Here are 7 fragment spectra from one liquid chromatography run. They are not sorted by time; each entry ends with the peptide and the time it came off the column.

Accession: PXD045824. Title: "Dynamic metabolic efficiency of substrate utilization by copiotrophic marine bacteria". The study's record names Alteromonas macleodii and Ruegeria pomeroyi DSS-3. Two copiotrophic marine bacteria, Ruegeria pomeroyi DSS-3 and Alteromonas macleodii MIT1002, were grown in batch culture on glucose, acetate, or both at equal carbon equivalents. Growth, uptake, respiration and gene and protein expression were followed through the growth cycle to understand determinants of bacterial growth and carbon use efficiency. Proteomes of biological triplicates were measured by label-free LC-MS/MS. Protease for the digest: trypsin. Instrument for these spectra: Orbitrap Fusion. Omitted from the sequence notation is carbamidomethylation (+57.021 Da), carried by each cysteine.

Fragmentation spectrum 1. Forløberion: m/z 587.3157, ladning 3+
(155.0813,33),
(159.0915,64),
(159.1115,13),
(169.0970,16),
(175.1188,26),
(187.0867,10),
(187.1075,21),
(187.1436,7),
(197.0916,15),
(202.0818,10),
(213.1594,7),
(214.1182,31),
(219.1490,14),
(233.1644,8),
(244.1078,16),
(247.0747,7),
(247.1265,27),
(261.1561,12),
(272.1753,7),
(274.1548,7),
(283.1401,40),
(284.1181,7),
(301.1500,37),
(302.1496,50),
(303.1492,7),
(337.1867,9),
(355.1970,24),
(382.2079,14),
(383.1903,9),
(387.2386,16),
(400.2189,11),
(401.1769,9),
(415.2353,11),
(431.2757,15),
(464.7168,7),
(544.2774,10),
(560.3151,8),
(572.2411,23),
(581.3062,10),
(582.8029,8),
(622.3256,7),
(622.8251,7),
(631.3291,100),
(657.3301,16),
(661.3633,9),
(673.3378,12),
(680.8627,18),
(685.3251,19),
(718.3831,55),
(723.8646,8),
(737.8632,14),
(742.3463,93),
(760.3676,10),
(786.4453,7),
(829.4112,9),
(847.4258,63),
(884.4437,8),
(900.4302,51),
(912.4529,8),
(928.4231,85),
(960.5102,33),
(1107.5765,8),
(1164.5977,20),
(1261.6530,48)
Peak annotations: 155.08 [int(PG)], 159.11 [int(SV-CO)], 169.10 [int(SV-H2O)], 175.12 [y1], 187.11 [int(SV)], 197.09 [b2-NH3], 202.08 [int(NS)], 214.12 [b2], 283.14 [b3-H2O], 301.15 [b3], 302.15 [int(PGF)], 382.21 [b4-H2O], 383.19 [b4-NH3], 400.22 [b4], 415.24 [int(PGFI)], 431.28 [y4], 544.28 [int(PGFIE)], 560.32 [y5], 581.31 [prec-H2O(3+)], 582.80 [y11(2+)], 622.33 [y12-H2O(2+)], 622.83 [y12-H2O(2+) isotope], 631.33 [y12(2+)], 661.36 [y6], 680.86 [y13(2+)], 718.38 [y7], 829.41 [y8-H2O], 847.43 [y8], 960.51 [y9], 1107.58 [y10], 1164.60 [y11], 1261.65 [y12]
Interpretation: VNSVVPGFIEGTEGAKR
Confidence: 99%
RT (min): 79.0

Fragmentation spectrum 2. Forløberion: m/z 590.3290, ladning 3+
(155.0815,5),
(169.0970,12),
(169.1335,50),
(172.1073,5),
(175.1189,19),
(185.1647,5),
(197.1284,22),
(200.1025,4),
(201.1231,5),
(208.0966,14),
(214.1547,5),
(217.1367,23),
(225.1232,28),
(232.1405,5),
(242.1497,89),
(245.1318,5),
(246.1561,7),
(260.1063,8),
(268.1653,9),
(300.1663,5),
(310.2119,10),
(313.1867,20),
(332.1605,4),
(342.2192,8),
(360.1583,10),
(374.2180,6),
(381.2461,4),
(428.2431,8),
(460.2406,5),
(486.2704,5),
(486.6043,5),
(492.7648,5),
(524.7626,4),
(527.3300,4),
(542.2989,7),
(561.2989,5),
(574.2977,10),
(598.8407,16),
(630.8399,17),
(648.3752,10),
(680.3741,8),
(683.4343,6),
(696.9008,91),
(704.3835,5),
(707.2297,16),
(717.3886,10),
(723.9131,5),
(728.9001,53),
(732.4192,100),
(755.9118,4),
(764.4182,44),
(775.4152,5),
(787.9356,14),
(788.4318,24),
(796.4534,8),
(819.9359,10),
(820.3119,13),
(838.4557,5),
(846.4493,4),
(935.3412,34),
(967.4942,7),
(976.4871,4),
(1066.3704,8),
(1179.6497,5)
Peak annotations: 175.12 [y1], 214.15 [a2], 225.12 [b2-NH3], 232.14 [y2], 242.15 [b2], 268.17 [int(APV)], 310.21 [int(PVL)], 313.19 [b3], 342.22 [y6-CH4SO(2+)], 374.22 [y6(2+)], 381.25 [int(APVL)], 428.24 [y8-CH4SO(2+)], 460.24 [y8(2+)], 486.27 [y13(3+)], 486.60 [y13(3+) isotope], 492.76 [y9-CH4SO(2+)], 524.76 [y9(2+)], 527.33 [y5-CH4SO], 542.30 [y10-CH4SO(2+)], 574.30 [y10(2+)], 598.84 [y11-CH4SO(2+)], 630.84 [y11(2+)], 648.38 [y12-CH4SO(2+)], 680.37 [y12(2+)], 683.43 [y6-CH4SO], 696.90 [y13-CH4SO(2+)], 728.90 [y13(2+)], 732.42 [y14-CH4SO(2+)], 755.91 [y14-NH3(2+)], 764.42 [y14(2+)], 819.94 [y15-NH3(2+)]
Interpretation: LQAPVLVEGDRM[Oxidation]IVGR
Confidence: 99%
RT (min): 78.9

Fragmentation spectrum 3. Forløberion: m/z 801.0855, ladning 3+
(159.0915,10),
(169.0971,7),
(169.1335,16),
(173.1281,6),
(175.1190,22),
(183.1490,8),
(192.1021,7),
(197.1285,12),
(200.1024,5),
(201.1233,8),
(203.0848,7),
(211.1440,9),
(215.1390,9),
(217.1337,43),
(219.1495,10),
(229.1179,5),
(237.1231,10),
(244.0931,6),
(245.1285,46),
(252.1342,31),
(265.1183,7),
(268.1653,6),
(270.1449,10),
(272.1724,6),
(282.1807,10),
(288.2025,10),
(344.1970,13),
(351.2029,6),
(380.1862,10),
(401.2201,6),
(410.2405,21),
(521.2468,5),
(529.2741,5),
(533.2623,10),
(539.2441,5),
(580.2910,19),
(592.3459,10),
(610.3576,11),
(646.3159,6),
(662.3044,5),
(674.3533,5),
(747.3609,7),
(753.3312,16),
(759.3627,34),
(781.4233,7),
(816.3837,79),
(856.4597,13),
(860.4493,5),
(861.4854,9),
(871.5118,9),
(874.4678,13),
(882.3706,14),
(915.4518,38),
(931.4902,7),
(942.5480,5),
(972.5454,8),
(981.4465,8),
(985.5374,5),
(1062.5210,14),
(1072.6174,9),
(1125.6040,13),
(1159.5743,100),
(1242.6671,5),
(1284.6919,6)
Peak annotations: 169.10 [int(PA)], 169.13 [int(VP-CO)], 175.12 [y1], 183.15 [int(PL-CO)], 197.13 [int(VP)], 200.10 [int(AQ)], 211.14 [int(PL)], 217.13 [int(PF-CO)], 237.12 [a2], 245.13 [int(PF)], 252.13 [int(PAT-H2O)], 265.12 [b2], 270.14 [int(PAT)], 282.18 [int(PLA)], 344.20 [int(VPF)], 380.19 [y6(2+)], 401.22 [int(PFVG)], 410.24 [int(PLAQ)], 533.26 [y4], 580.29 [y10(2+)], 610.36 [int(PLAQSL)], 662.30 [y5], 674.35 [b6], 759.36 [y6], 816.38 [y7], 856.46 [b8-H2O], 874.47 [b8], 915.45 [y8], 1062.52 [y9], 1125.60 [b11-H2O], 1159.57 [y10], 1242.67 [b12]
Interpretation: YTPLAQSLPATVPFVGPETQER
Confidence: 99%
Probably mixed in: TVSLGGEVIPYDQLALTTGSEPR (3+), giving 201.12 [b2], 272.17 [y2], 646.32 [y6], 747.36 [y7], 860.45 [y8], 931.49 [y9]
RT (min): 111.6

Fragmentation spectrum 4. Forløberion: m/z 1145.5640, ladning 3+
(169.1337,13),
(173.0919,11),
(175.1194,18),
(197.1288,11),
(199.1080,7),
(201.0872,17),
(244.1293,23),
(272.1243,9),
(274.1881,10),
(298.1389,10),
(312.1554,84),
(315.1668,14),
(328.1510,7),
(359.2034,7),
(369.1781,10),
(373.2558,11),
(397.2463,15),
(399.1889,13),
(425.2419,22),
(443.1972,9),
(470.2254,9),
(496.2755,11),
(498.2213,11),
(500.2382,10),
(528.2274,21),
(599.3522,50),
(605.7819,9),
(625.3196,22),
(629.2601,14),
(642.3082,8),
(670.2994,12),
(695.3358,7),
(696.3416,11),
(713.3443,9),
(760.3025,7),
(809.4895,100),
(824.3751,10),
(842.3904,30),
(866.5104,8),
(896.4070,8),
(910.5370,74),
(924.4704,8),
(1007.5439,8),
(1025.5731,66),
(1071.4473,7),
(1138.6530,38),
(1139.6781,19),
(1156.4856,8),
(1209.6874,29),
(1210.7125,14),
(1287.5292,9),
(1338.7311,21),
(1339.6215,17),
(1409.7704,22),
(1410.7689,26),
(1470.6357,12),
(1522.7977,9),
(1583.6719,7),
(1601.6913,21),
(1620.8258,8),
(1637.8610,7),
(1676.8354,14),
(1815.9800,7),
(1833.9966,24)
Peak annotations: 169.13 [int(PV-CO)], 173.09 [b2], 175.12 [y1], 197.13 [int(PV)], 199.11 [int(PT)], 201.09 [int(EA)], 244.13 [b3], 272.12 [int(AEA)], 274.19 [y2], 298.14 [int(AEP)], 312.16 [int(PVD)], 315.17 [b4], 328.15 [int(PTE)], 369.18 [int(AEPA)], 373.26 [y3], 399.19 [int(APTE)], 425.24 [int(PVDI)], 443.20 [int(MPVD)], 496.28 [int(PVDIA)], 498.22 [int(PAEAE)], 528.23 [int(PTEAE)], 599.35 [y5], 625.32 [int(PVDIAE)], 629.26 [int(PAEAEM)], 642.31 [b7], 695.34 [b8-H2O], 713.34 [b8], 809.49 [y7], 824.38 [b9-H2O], 842.39 [b9], 910.54 [y8], 1007.54 [y9-H2O], 1025.57 [y9], 1138.65 [y10], 1209.69 [y11], 1338.73 [y12], 1409.77 [y13], 1410.77 [y13 isotope], 1470.64 [b15], 1583.67 [b16-H2O], 1601.69 [b16], 1637.86 [y15], 1815.98 [y17-H2O], 1834.00 [y17]
Interpretation: TAAAPTEAEPAEAEMMPVDIAEALDTPLPEVVR
Confidence: 99%
RT (min): 140.2

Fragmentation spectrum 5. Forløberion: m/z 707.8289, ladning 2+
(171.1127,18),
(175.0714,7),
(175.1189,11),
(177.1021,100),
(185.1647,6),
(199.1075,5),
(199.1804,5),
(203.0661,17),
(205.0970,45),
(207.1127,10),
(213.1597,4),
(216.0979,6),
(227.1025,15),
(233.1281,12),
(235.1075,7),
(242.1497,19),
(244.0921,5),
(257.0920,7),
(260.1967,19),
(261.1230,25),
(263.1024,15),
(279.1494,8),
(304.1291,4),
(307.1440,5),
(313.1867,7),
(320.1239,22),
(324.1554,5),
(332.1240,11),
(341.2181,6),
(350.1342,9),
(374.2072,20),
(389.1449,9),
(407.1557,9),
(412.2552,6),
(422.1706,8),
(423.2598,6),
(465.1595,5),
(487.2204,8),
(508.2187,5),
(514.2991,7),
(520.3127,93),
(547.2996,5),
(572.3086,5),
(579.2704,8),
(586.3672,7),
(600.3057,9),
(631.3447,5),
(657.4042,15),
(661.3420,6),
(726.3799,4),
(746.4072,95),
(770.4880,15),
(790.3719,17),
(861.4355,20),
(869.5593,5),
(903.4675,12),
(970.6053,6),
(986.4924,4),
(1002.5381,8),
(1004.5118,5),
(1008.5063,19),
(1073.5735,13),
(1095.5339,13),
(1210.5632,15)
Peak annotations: 175.07 [int(DS-CO)], 177.10 [a2], 199.11 [int(PE-CO)], 203.07 [int(DS)], 205.10 [b2], 207.11 [int(SF-CO)], 227.10 [int(PE)], 233.13 [int(PY-CO)], 235.11 [int(SF)], 260.20 [y2], 261.12 [int(PY)], 263.10 [int(FD)], 320.12 [b3], 324.16 [int(PEP)], 332.12 [int(FDS-H2O)], 350.13 [int(FDS)], 374.21 [int(PYL)], 389.14 [b4-H2O], 407.16 [b4], 423.26 [y3], 465.16 [int(DSFD)], 487.22 [int(PEPY)], 520.31 [y4], 600.31 [int(PEPYL)], 631.34 [y5-H2O], 746.41 [y6], 861.44 [y7], 1008.51 [y8], 1095.53 [y9], 1210.56 [y10]
Interpretation: GFDSFDPEPYLK
Confidence: 99%
RT (min): 101.5

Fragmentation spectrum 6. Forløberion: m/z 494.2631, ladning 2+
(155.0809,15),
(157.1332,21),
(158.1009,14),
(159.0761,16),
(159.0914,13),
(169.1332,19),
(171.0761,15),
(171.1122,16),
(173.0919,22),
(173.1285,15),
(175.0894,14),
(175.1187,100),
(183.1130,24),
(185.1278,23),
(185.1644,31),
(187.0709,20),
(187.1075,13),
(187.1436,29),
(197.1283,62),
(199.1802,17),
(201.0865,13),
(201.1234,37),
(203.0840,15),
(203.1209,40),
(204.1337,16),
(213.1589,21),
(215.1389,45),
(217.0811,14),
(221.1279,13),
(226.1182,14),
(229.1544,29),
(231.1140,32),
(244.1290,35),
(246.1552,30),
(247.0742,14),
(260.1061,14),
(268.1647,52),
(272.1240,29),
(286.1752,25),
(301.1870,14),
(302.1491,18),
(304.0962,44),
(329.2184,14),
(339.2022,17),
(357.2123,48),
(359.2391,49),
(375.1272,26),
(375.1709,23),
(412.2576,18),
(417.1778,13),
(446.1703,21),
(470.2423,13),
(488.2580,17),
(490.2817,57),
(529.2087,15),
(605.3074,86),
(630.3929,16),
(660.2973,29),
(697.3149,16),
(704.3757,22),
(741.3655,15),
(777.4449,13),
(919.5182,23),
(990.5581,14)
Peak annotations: 187.14 [a2], 197.13 [b2-H2O], 215.14 [b2], 226.12 [int(TAA-H2O)], 229.15 [y2], 244.13 [int(TAA)], 260.11 [int(AMG)], 268.16 [b3-H2O], 272.12 [int(GDV)], 286.18 [b3], 304.10 [int(MGD)], 329.22 [a4], 339.20 [b4-H2O], 357.21 [b4], 375.17 [int(TAAM)], 470.24 [b5-H2O], 488.26 [b5], 660.30 [b7], 741.37 [b8-H2O]
Interpretation: LTAAMGDVLP
Confidence: 99%
RT (min): 97.7

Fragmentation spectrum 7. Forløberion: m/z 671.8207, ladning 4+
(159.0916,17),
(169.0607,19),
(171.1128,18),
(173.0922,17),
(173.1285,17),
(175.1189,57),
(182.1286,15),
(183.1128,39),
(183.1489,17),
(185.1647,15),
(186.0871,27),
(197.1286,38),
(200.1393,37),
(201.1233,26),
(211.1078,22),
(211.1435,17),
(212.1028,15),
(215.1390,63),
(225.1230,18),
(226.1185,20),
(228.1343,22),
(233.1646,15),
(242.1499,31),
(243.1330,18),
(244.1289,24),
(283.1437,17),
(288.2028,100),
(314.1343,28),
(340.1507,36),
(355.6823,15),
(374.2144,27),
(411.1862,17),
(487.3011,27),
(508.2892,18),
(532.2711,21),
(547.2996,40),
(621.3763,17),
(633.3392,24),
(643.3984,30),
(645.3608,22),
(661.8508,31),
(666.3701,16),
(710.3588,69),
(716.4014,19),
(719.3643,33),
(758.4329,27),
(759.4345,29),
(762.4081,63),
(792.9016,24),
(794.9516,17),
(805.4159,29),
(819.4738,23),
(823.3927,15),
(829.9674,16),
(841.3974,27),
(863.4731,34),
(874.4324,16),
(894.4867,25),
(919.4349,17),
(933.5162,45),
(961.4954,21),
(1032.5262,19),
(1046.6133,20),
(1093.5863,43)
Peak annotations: 169.06 [b2-NH3], 175.12 [y1], 186.09 [b2], 283.14 [b3], 288.20 [y2], 314.13 [int(PTD)], 508.29 [y4], 547.30 [y9(2+)], 621.38 [y5], 633.34 [y11(2+)], 661.85 [y12(2+)], 710.36 [y13-H2O(2+)], 719.36 [y13(2+)], 758.43 [y6], 792.90 [y14(2+)], 874.43 [y15(2+)], 1093.59 [y9]
Interpretation: ANPTDFYQYFDGTAPTHHLYGLR
Confidence: 99%
RT (min): 111.3